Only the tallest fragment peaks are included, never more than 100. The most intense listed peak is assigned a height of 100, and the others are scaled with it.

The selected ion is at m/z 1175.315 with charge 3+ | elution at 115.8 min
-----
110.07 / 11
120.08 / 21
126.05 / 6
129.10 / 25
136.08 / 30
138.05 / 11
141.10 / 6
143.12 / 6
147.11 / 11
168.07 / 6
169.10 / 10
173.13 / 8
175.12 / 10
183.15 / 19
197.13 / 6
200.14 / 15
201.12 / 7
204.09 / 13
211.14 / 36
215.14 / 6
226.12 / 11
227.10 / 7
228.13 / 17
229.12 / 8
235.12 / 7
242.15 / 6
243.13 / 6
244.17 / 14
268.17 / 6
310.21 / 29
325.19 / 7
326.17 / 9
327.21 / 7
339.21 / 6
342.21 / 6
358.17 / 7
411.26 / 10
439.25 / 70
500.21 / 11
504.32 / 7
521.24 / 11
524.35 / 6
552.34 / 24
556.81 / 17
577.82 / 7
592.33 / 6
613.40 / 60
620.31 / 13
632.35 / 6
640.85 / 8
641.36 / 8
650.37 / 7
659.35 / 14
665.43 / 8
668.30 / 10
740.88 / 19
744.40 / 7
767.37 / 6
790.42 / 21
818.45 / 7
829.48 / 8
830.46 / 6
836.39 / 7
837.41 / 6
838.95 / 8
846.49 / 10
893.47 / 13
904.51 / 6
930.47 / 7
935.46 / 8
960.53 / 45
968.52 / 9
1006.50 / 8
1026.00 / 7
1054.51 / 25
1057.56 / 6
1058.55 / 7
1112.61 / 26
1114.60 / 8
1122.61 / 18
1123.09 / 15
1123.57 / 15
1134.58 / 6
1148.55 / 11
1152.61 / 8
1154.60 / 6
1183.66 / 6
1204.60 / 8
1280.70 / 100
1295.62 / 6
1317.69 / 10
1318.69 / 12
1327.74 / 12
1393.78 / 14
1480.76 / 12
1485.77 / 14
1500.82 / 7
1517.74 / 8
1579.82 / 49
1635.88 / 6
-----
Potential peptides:
- NIVVSHPVNPPYYVPLVEIIPAPWTDPAVAKK (99%)
Modified residues: none
Theoretical neutral mass: 3522.9279 Da
Explained intensity: 66%
Bonds covered: 18 of 31
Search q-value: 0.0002
Organism: Tenebrio molitor
Observed mass: 3522.923 Da
Peaks accounted for: immonium H (110.07); y1-H2O (129.10); immonium Y (136.08); int PA-CO (141.10); y1 (147.11); int PA (169.10); int PL-CO (183.15); int PV (197.13); a2 (200.14); int VE-CO (201.12); int PL (211.14); int EI-CO (215.14); b2 (228.13); int VE (229.12); int HP (235.12); int AVA (242.15); int EI (243.13); int PAV (268.17); int VPL (310.21); b3 (327.21); int PLVE (439.25); int PWTD (500.21); int PPYY (521.24); int PLVEI (552.34); y10++ (556.81); b11++ (577.82); y11++ (592.33); y6 (613.40); int PPYYV (620.31); b6-H2O (632.35); y12++ (640.85); b6 (650.37); b12++ (659.35); b13++ (740.88); b14++ (790.42); y15++ (818.45); y8 (829.48); b15++ (838.95); b8 (846.49); b9 (960.53); y10 (1112.61); b20++ (1122.61); y11 (1183.66); y12 (1280.70); b12 (1317.69); b12 isotope (1318.69); y13 (1393.78); b13 (1480.76); b14 (1579.82)

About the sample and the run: The specimen is from Tenebrio molitor. Sample conditions: material: ovary; time: 1 days post-eclosion. Proteins were subjected to digestion with trypsin. Fragmentation: HCD; instrument: Q Exactive HF.